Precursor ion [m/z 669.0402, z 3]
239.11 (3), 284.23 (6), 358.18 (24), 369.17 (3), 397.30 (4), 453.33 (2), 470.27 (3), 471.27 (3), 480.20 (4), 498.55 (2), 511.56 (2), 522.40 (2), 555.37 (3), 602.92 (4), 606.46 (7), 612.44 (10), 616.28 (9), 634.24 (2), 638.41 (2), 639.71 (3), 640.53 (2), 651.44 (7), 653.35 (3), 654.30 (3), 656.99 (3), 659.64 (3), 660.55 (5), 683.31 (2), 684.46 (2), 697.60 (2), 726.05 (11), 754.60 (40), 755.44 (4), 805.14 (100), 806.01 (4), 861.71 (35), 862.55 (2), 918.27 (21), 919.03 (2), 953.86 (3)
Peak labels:
ion	m/z
y6	638.41
y10++	511.56
y14++	697.60
y15++ +G	726.05
y16++ +G	754.60
y17++ +T	805.14
y18++ +I	861.71
y19++ +L	918.27
b3 +VAL	284.23
b4 +I	397.30
b5 +T	498.55
b6 +G	555.37
b7 +G	612.44
Match: VALITGGDSGIGRAVSVAYAK, 99%
Calculated mass: 2004.1004 Da | Bonds covered: 8 of 20 | Species: Bacillus subtilis

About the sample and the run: organism=Bacillus subtilis subsp. subtilis str. 168. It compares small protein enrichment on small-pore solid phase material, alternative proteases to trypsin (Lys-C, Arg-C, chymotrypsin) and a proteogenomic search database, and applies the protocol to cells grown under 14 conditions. Sample details: strain: 168 trp+; material: cells (intracellular proteins); extract: Lys-C digest; method: LTQ Orbitrap Elite, CID. The protease here was trypsin. Dissociation method: CID. Fragment masses are of low resolution, good to about 0.5 m/z.